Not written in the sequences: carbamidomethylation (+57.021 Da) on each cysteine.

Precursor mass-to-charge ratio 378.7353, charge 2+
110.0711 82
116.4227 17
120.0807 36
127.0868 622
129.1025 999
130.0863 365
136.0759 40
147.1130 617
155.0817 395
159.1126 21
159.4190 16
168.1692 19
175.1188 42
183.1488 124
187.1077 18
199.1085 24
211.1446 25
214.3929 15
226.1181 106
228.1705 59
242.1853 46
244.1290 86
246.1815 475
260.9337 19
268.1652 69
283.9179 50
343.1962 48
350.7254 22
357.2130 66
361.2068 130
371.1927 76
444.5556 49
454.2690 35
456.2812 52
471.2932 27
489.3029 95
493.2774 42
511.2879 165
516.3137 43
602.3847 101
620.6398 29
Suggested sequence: GPLKDVK (secure, 99%)
Calculated mass: 755.4541 Da; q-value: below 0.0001; Precursor neutral mass: 755.456 Da; Stretches of unproven order: G1-P2
Interpreted peaks:
110.0711 82 ?
116.4227 17 ?
120.0807 36 ?
127.0868 622 a2
129.1025 999 y1-H2O
130.0863 365 y1-NH3
136.0759 40 ?
147.1130 617 y1
155.0817 395 b2
159.1126 21 ?
159.4190 16 ?
168.1692 19 ?
175.1188 42 ?
183.1488 124 int PL-CO
187.1077 18 ?
199.1085 24 ?
211.1446 25 int PL
214.3929 15 ?
226.1181 106 ?
228.1705 59 y2-H2O
242.1853 46 int LK
244.1290 86 int KD
246.1815 475 y2
260.9337 19 ?
268.1652 69 b3
283.9179 50 ?
343.1962 48 y3-H2O
350.7254 22 ?
357.2130 66 int LKD
361.2068 130 y3
371.1927 76 ?
444.5556 49 ?
454.2690 35 int PLKD
456.2812 52 int LKDV
471.2932 27 y4-H2O
489.3029 95 y4
493.2774 42 b5-H2O
511.2879 165 b5
516.3137 43 ?
602.3847 101 y5
620.6398 29 ?

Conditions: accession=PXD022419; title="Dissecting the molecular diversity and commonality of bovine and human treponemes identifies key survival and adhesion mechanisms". Recorded for this sample: material: cell pellet. enzyme=trypsin. Measured on Q Exactive.